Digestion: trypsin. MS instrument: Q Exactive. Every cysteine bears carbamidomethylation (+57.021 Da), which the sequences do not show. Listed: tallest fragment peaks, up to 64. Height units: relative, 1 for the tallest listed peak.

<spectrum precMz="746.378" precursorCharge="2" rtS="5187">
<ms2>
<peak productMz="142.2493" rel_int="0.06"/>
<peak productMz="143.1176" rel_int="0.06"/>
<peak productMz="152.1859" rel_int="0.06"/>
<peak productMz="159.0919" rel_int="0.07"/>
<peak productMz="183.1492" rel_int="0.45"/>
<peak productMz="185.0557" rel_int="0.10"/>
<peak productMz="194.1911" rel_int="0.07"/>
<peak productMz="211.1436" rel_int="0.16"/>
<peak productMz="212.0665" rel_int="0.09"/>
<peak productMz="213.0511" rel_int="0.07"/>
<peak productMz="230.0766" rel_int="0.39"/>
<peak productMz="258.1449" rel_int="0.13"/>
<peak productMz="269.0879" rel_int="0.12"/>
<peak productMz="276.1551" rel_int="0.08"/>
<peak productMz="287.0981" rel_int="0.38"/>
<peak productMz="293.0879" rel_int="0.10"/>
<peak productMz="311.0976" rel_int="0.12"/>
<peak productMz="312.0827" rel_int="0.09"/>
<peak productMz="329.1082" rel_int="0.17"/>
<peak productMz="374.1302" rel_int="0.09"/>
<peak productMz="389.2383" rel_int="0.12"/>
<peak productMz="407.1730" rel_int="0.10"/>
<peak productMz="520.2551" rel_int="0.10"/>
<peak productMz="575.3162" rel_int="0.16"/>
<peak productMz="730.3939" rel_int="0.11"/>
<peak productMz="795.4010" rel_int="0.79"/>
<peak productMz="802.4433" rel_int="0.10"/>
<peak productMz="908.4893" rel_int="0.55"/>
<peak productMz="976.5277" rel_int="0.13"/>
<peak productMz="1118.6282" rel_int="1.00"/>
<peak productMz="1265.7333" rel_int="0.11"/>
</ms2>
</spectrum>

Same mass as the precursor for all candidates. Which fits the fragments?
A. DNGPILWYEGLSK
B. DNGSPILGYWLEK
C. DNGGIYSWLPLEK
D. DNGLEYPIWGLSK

(B)
Matched ions (b and y): 2 for A, 9 for B, 4 for C and 2 for D.

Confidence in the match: 99%
Interpreted peaks:
mz,ion
159.0919,imm. W
183.1492,internal PI-28
211.1436,internal PI
212.0665,b2-18
213.0511,b2-17
230.0766,b2
258.1449,y2-18
269.0879,b3-18
276.1551,y2
287.0981,b3
374.1302,b4
389.2383,y3
407.1730,internal GYW
520.2551,internal LGYW
575.3162,y4
730.3939,internal PILGYW
795.4010,y6
908.4893,y7
1118.6282,y9